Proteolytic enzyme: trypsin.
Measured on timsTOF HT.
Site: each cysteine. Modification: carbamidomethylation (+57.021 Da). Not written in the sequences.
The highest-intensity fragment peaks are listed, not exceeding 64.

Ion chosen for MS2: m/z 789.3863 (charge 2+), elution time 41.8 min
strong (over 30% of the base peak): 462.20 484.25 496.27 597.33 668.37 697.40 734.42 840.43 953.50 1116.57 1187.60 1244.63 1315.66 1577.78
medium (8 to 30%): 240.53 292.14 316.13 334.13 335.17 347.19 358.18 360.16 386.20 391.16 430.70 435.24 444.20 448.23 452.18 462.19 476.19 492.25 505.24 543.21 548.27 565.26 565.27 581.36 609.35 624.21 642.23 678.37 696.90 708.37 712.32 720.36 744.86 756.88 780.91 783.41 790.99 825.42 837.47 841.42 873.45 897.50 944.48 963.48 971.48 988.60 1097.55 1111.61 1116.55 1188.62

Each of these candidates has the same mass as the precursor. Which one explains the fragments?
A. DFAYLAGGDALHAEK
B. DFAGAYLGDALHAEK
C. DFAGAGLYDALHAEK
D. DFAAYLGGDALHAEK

B, which is DFAGAYLGDALHAEK.

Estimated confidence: 0.99
Ions assigned: 316.13 b3-H2O | 334.13 b3 | 347.19 y3 | 391.16 b4 | 444.20 b5-H2O | 462.20 b5 | 484.25 y4 | 597.33 y5 | 668.37 y6 | 783.41 y7 | 840.43 y8 | 953.50 y9 | 1116.57 y10 | 1187.60 y11 | 1244.63 y12 | 1315.66 y13